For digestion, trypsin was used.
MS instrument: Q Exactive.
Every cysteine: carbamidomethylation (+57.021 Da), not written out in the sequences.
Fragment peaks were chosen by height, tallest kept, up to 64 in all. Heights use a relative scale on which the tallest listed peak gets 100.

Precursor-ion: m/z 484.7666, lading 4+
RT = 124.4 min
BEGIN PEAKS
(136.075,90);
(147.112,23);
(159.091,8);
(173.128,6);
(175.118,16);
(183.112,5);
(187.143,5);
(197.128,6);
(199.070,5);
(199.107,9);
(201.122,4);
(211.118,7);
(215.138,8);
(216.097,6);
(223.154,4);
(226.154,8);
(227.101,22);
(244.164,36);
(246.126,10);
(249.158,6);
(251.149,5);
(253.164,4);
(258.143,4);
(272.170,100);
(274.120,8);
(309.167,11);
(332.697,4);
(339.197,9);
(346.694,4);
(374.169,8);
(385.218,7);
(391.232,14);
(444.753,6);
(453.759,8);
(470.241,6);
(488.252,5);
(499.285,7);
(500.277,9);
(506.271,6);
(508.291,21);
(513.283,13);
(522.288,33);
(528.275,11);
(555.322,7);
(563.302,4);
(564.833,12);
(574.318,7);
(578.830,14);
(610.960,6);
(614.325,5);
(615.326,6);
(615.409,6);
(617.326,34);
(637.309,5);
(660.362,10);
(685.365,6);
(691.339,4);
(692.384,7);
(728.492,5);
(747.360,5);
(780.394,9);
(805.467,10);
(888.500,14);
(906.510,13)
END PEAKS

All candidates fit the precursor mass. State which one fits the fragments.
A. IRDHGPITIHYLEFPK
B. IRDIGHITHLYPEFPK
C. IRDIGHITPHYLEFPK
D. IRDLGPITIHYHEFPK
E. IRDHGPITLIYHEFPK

B, which is IRDIGHITHLYPEFPK. The b and y ion matches total 6 for A, 16 for B, 10 for C, 5 for D and 6 for E.

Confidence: 0.99
Labelled peaks:
136.075: Y immonium
244.164: y_2
617.326: y_5
522.288: b_9 2+
147.112: y_1
227.101: int(PE)
888.500: b_8-H2O
578.830: b_10 2+
391.232: y_3
513.283: b_9-H2O 2+
906.510: b_8
309.167: y_5 2+
660.362: b_11 2+
805.467: b_7
780.394: y_6
199.107: int(PE-CO)
374.169: int(PEF)
226.154: y_2-H2O
215.138: int(IT)
453.759: b_8 2+
692.384: b_6
385.218: b_3
555.322: b_5
444.753: b_8-H2O 2+
197.128: int(IT-H2O)
251.149: int(HI)
614.325: y_10-NH3 2+
187.143: int(IT-CO)
223.154: int(HI-CO)
346.694: b_6 2+
253.164: b_2-NH3